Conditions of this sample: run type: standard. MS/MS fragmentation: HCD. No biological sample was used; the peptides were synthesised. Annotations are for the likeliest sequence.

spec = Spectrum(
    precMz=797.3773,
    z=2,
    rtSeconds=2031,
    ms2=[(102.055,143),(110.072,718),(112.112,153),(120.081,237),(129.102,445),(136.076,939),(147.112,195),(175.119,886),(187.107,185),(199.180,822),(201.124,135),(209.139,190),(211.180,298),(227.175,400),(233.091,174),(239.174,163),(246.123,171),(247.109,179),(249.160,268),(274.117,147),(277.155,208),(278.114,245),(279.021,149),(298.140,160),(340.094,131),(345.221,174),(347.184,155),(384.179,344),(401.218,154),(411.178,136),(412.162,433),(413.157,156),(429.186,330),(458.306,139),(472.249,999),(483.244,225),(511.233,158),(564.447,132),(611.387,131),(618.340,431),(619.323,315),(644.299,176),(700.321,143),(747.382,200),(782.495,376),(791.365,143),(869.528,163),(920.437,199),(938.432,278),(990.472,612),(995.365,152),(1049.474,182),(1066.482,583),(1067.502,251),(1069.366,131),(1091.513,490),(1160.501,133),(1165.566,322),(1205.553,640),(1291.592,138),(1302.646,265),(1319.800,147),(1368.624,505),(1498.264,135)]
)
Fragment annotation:
ion	m/z
imm(E)	102.055
imm(H)	110.072
imm(F)	120.081
imm(Y)	136.076
y1	175.119
b2-H2O	274.117
APE internal	298.140
y3	401.218
b3-H2O	411.178
b3-NH3	412.162
b3	429.186
y4	472.249
b4-NH3	511.233
y6	644.299
y7	791.365
y8	938.432
y9-NH3	1049.474
y9	1066.482
y10	1165.566
Rank 1: QYHVQFFGDAPER (99%)
Modifications: none
Calculated mass: 1592.7372 Da
Bond coverage: 8 of 12
Observed mass: 1592.740 Da
Residues the ladder does not order: Q1-H3, G8-D9, P11-E12